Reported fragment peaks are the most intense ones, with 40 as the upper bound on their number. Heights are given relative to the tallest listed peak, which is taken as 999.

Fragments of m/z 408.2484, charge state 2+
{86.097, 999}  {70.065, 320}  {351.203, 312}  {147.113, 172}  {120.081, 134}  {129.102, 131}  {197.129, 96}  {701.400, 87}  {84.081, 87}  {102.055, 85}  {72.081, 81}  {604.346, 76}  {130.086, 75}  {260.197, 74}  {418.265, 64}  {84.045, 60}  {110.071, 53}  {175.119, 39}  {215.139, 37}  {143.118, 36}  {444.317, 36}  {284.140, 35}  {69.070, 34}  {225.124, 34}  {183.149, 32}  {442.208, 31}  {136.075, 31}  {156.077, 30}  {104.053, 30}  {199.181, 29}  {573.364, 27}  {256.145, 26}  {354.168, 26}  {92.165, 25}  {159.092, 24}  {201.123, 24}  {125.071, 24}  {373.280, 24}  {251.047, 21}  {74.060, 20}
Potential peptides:
- ELEALLK [85%]
- EIEALIK [10%]
PTMs: none
Elemental formula: C37H66N8O12
Monoisotopic mass: 814.4800 Da
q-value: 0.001
Fragment ions under the best match: 147.113 y1; 260.197 y2; 373.280 y3; 444.317 y4; 573.364 y5; 129.102 y1-H2O; 130.086 y1-NH3; 225.124 b2-H2O; 354.168 b3-H2O; 102.055 a1; 215.139 a2; 84.045 E-H2O immonium; 84.081 K-NH3 immonium; 86.097 L/I immonium

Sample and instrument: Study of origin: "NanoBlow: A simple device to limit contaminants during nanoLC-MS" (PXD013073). The sample analysed here came from Mus musculus. Sample details: material: brain tryptic digest; dose: 100 ng peptide injected. The proteins underwent trypsin digestion. These are HCD spectra acquired on Q Exactive.